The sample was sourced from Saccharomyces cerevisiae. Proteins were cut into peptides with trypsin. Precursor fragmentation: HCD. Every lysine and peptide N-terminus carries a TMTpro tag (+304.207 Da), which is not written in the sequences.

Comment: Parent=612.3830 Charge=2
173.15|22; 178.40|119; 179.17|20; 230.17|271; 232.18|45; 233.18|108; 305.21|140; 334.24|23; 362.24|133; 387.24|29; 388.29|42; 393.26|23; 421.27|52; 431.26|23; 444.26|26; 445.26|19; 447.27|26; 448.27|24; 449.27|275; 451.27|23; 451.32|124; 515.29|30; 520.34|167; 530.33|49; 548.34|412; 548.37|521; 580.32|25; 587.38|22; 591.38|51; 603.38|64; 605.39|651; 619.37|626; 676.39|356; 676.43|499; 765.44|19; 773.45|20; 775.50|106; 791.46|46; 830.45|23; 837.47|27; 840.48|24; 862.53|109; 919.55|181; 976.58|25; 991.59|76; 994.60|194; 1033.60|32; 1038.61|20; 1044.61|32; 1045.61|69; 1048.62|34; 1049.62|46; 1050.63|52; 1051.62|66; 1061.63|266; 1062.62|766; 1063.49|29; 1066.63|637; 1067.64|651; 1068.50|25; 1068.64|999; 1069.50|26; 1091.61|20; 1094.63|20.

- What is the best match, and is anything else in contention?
  GSVAGPK
Conf.: high

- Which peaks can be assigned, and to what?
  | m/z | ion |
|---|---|
| 305.21 | intact tag |
| 334.24 | a1 |
| 362.24 | b1 |
| 421.27 | a2 |
| 431.26 | b2-18 |
| 449.27 | b2 |
| 451.32 | y1 |
| 520.34 | a3 |
| 530.33 | b3-18 |
| 548.34 | b3 |
| 548.37 | y2 |
| 587.38 | y3-18 |
| 591.38 | a4 |
| 603.38 | parent-18^2+ |
| 605.39 | y3 |
| 619.37 | b4 |
| 676.39 | b5 |
| 676.43 | y4 |
| 773.45 | b6 |
| 775.50 | y5 |
| 862.53 | y6 |

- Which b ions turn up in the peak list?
  b1, b2, b3, b4, b5 and b6.

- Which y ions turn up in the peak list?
  y1, y2, y3, y4, y5 and y6.